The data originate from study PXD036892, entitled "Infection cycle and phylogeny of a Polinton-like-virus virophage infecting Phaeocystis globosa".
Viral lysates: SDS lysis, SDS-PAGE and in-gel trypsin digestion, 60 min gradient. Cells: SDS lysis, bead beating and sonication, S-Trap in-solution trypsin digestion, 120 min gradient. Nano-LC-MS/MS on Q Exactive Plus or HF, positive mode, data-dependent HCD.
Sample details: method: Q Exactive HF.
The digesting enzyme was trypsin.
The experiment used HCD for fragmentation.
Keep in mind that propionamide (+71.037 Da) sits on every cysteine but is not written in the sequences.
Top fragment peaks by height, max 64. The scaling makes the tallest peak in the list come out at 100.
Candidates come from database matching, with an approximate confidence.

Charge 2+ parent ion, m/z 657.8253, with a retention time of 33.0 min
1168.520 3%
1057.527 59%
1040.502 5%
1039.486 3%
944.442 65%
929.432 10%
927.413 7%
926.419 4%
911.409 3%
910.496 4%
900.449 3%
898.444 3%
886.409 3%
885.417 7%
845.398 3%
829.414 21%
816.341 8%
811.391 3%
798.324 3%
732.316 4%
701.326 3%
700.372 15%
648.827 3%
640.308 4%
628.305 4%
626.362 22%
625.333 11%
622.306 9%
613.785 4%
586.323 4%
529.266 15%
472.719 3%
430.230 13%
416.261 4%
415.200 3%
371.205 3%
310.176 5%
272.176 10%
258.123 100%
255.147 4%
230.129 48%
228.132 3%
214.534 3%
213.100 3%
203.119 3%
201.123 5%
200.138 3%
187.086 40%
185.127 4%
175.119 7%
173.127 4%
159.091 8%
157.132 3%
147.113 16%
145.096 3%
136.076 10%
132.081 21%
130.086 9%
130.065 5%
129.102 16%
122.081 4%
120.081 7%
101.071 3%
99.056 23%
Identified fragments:
129.102: y1-H2O
130.086: y1-NH3
147.113: y1
159.091: immonium W
230.129: a2
258.123: b2
371.205: b3
430.230: y4
472.719: y8++
529.266: y9++
586.323: y5
613.785: y10-NH3++
622.306: y10++
700.372: y6
829.414: y7
885.417: b7
926.419: y8-H2O
927.413: y8-NH3
944.442: y8
1039.486: b9
1040.502: y9-NH3
1057.527: y9
Candidates, best first:
- AWIDENRPGEK (0.99)
Mods: none; Precursor error: -0.3 ppm; Share of listed intensity explained: 61%; Backbone bonds with an ion: 9 of 10; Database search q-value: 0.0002; Protein match: Obg-like ATPase 1 (PANT1444_LOCUS9628, A0A7S0HH91); Precursor neutral mass: 1313.636 Da